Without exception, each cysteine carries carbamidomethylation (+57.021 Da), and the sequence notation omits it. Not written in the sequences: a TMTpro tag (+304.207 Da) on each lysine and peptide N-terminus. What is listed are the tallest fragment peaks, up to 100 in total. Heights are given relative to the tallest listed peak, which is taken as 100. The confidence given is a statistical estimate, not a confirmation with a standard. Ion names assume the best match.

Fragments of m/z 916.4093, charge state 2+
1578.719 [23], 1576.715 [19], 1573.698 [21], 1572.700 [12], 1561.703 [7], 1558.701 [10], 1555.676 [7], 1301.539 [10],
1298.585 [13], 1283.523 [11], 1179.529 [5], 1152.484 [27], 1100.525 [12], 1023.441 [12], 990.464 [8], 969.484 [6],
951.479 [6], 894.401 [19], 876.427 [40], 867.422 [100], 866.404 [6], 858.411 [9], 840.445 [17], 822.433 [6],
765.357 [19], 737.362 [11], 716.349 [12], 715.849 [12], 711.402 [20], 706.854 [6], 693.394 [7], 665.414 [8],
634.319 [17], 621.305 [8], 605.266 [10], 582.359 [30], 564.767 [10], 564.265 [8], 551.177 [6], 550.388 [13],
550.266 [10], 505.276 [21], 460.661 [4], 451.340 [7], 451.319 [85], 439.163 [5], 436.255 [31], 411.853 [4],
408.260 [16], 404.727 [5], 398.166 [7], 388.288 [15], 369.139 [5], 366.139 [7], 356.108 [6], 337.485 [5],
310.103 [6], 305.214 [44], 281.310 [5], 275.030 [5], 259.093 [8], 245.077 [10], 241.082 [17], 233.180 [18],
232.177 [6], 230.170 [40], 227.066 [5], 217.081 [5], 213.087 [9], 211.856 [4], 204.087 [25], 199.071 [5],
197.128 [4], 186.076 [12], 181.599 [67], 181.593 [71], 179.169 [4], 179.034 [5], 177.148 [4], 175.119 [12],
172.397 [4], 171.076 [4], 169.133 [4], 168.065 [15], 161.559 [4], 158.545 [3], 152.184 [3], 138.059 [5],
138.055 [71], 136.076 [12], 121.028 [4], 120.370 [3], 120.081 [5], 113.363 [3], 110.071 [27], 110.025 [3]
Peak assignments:
y1+ +K	451.319
y2+ +M	582.359
y3+ +E	711.402
y4+ +E	840.445
y5+ +E	969.484
y6+ +M	1100.525
b1+ +M	436.255
y3-H2O+	693.394
y4-H2O+	822.433
y5-H2O+	951.479
y8-H3PO4+	1298.585
b2-H3PO4+	505.276
b3-H3PO4+	634.319
b4-H3PO4+	765.357
b5-H3PO4+	894.401
b6-H3PO4+	1023.441
b7-H3PO4+	1152.484
b8-H3PO4+	1283.523
a1+	408.260
prec-H3PO4++	867.422
intact tag	305.214
Leading candidate: MS(+79.97)EMEEEMK (99%)
Modifications: phosphorylation on S2
Theoretical neutral mass: 1830.8100 Da
Share of listed intensity explained: 37%
Bond coverage: 7 of 8
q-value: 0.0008
Organism: Mus musculus
Neutral mass: 1830.804 Da
Residues whose order the peaks leave open: S2-E3

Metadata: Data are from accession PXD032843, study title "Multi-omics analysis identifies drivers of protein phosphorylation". The sample is from Mus musculus. Sample conditions: strain: Collaborative Cross strains (mixed in multiplex); material: heart; treatment: fasted 6 hours; extract: Fe-NTA phosphopeptide enrichment; multiplexed samples: male and female mice of 58 Collaborative Cross strains plus pooled reference. Cleavage enzyme: trypsin. The method of fragmentation was HCD.